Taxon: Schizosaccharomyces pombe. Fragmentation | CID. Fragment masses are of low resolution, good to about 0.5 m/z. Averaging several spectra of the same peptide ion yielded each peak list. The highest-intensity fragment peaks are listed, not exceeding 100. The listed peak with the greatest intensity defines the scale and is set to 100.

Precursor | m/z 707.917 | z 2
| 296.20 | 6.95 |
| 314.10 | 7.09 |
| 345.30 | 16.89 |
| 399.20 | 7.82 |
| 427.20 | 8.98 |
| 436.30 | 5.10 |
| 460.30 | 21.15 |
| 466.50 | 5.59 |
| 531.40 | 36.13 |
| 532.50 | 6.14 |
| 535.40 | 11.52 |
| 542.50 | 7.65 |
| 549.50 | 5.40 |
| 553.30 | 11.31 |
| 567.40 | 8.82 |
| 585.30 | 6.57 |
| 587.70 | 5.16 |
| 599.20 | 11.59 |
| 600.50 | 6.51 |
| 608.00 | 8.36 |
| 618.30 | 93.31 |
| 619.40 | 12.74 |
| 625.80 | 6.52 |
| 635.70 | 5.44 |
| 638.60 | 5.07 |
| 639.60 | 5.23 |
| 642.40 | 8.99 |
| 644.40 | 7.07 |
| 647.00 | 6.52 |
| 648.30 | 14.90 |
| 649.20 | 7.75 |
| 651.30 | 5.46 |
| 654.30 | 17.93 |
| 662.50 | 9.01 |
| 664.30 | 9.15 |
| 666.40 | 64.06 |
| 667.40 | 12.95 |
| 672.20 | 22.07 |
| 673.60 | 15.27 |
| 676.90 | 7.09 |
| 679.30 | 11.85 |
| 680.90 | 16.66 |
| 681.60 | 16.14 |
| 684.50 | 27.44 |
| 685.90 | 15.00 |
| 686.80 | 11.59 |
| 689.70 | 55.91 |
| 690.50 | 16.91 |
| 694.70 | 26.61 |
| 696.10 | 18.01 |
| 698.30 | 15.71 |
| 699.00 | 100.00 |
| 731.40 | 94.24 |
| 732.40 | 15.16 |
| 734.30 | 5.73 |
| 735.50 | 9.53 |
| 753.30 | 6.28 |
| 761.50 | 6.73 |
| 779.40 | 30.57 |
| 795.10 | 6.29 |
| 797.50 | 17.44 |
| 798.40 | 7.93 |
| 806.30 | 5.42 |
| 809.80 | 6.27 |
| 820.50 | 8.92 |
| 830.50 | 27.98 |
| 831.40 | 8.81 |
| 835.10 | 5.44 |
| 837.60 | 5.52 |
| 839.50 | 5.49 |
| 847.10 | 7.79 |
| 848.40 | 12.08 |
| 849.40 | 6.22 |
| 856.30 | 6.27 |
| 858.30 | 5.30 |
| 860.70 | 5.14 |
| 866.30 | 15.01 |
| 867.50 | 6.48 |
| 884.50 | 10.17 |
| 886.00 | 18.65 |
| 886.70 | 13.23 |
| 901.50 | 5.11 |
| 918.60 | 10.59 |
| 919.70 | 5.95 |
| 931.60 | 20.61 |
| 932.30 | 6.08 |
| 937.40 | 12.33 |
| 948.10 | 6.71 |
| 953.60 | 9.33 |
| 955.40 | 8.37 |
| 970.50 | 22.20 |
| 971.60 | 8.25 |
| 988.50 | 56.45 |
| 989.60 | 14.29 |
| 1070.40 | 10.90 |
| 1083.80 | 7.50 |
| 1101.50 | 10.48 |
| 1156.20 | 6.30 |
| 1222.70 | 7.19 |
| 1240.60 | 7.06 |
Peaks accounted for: 699.00 = precursor-H2O++, 731.40 = y7, 618.30 = y6, 666.40 = b7-H2O, 988.50 = y10, 531.40 = y5, 830.50 = y8, 684.50 = b7, 460.30 = y4, 931.60 = y9, 797.50 = b8, 345.30 = y3, 732.40 = y7 13C, 989.60 = y10 13C, 667.40 = b7-H2O 13C, 619.40 = y6 13C, 884.50 = b9, 427.20 = b4, 567.40 = b6-H2O, 831.40 = y8 13C, 608.00 = y12++, 798.40 = b8 13C, 1222.70 = b13-H2O, 314.10 = b3, 1240.60 = b13, 296.20 = b3-H2O, 585.30 = b6, 532.50 = y5 13C
First choice: ISLLGTVLSADGLR - 99%
Modified residues: none
Molecular formula: C62H111N17O20
Theoretical neutral mass: 1413.8191 Da
Matched intensity: 49%